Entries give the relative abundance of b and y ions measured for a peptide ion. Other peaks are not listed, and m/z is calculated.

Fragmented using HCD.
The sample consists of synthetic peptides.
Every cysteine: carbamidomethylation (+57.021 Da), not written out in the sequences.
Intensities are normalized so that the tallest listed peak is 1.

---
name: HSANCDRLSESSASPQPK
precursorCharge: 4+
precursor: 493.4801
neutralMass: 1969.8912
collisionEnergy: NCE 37
productMz: [244.166,469.277,556.309,225.098,585.751,521.230,235.142,627.346,629.267,147.113,421.172,672.784,714.378,477.714,410.178,296.135,372.224,278.658,708.302,801.410]
abundance: [1.00,0.59,0.48,0.44,0.36,0.25,0.20,0.20,0.17,0.15,0.15,0.12,0.11,0.10,0.07,0.06,0.04,0.03,0.03,0.03]
assignment: ["y2","y4","y5","b2","b10^2","b9^2","y4^2","y6","b11^2","y1","b7^2","b12^2","y7","b8^2","b4","b3","y3","y5^2","b13^2","y8"]

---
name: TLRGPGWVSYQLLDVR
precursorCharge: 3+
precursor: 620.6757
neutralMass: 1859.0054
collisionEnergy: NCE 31
productMz: [274.187,768.415,993.536,615.382,743.441,502.298,867.484,906.504,954.516,384.711,389.214,582.336,434.245,175.119,477.761,1117.579,623.322,1092.605,1245.637,679.864,823.444,215.139,453.756,559.293,372.224,428.262,736.406]
abundance: [1.00,0.73,0.72,0.62,0.54,0.40,0.34,0.31,0.27,0.21,0.21,0.14,0.12,0.10,0.10,0.09,0.06,0.06,0.06,0.04,0.04,0.03,0.03,0.03,0.01,0.01,0.01]
assignment: ["y2","b7","y8","y5","y6","y4","b8","y7","b9","b7^2","y3","b6","b8^2","y1","b9^2","b10","b11^2","y9","b11","b12^2","y14^2","b2","y7^2","b10^2","y6^2","b4","b13^2"]

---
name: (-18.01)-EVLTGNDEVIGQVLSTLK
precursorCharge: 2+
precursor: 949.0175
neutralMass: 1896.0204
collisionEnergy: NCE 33
productMz: [845.509,958.593,448.277,425.239,561.361,1057.662,660.429,711.331,324.192,361.245,147.113,1301.731,840.373,1186.704,260.197,1472.796,788.488,596.304,1415.774,482.261,939.442,1336.674,211.108,1573.843]
abundance: [1.00,0.78,0.49,0.41,0.33,0.30,0.23,0.18,0.17,0.17,0.16,0.16,0.15,0.15,0.13,0.13,0.09,0.08,0.08,0.07,0.07,0.03,0.02,0.02]
assignment: ["y8","y9","y4","b4","y5","y10","y6","b7","b3","y3","y1","y12","b8","y11","y2","y14","y7","b6","y13","b5","b9","b13","b2","y15"]

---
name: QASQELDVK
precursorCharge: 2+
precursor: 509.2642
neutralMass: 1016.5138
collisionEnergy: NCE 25
productMz: [246.181,818.425,361.208,603.335,147.113,474.292,409.716,200.103,731.393,889.463,287.135,366.200,871.416]
abundance: [1.00,0.76,0.71,0.68,0.60,0.50,0.39,0.31,0.19,0.19,0.14,0.12,0.06]
assignment: ["y2","y7","y3","y5","y1","y4","y7^2","b2","y6","y8","b3","y6^2","b8"]

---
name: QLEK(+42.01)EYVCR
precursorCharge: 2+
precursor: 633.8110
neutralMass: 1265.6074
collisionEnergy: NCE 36
productMz: [597.281,726.324,1025.472,896.429,335.150,434.218,175.119,371.193,1138.556,242.150,448.718]
abundance: [1.00,1.00,0.77,0.60,0.46,0.40,0.35,0.12,0.10,0.09,0.03]
assignment: ["y4","y5","y7","y6","y2","y3","y1","b3","y8","b2","y6^2"]

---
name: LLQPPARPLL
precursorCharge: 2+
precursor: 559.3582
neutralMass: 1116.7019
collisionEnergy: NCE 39
productMz: [763.482,666.430,227.175,382.245,437.269,333.719,891.541,569.377,132.102,342.239,498.340,873.531,355.234]
abundance: [1.00,0.50,0.11,0.10,0.10,0.09,0.08,0.06,0.03,0.03,0.03,0.03,0.02]
assignment: ["y7","y6","b2","y7^2","b8^2","y6^2","y8","y5","y1","y3","y4","b8","b3"]